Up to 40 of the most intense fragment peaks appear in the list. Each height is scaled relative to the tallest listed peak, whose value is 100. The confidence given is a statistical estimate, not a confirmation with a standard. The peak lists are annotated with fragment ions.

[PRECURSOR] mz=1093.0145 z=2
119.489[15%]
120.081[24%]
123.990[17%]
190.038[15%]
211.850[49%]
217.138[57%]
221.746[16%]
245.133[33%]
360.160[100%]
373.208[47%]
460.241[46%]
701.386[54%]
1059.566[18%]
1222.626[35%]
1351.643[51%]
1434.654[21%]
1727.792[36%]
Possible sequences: unidentified
Observed mass: 2184.014 Da

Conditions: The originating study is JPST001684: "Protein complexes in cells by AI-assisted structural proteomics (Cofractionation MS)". Origin (species): Bacillus subtilis subsp. subtilis str. 168. Conditions of this sample: strain: 168. Peptides were produced with trypsin as the protease. Run on Q Exactive.